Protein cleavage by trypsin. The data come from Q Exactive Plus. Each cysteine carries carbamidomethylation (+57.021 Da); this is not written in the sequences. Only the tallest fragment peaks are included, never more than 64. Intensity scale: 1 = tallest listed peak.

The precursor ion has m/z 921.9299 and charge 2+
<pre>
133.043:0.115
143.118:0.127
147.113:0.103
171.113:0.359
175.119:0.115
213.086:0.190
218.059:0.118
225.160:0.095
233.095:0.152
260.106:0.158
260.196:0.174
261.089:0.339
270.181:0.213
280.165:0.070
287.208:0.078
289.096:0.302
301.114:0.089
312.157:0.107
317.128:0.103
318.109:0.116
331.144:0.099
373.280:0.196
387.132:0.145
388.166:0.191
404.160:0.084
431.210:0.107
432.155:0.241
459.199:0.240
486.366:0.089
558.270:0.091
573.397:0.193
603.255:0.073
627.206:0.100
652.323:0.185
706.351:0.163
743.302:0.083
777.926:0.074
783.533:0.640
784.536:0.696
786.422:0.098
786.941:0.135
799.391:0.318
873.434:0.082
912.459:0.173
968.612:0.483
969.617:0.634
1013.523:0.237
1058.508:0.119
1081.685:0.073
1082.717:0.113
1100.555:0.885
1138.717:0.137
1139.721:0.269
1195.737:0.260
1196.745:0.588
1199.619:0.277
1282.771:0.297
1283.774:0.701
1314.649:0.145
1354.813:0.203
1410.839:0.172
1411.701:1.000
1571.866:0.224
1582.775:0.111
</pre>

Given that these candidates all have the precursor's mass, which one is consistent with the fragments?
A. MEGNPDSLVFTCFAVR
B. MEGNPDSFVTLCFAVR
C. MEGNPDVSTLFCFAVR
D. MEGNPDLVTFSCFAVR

C. Matched ions (b and y): 10 for A, 10 for B, 14 for C and 10 for D.

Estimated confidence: 99%
Annotation:
- immonium C(cam), 133.043
- y1+, 175.119
- a2+, 233.095
- b2+, 261.089
- internal EGN, 301.114
- internal PDV, 312.157
- b3+, 318.109
- a4+, 404.160
- b4+, 432.155
- b6-NH3+, 627.206
- y5+, 652.323
- y12++, 706.351
- b7+, 743.302
- y6+, 799.391
- y8+, 1013.523
- y9+, 1100.555
- y10+, 1199.619
- y11+, 1314.649
- y12+, 1411.701
- y14+, 1582.775
Probably co-isolated: VAVCGASGGIGQPLSLLLK (2+), giving y1+ 147.113, b2+ 171.113, y2+ 260.196, b3+ 270.181, y3+ 373.280, y4+ 486.366, b6+ 558.270, y5+ 573.397, y7+ 783.533, y9+ 968.612, y11+ 1138.717, y12+ 1195.737, y13+ 1282.771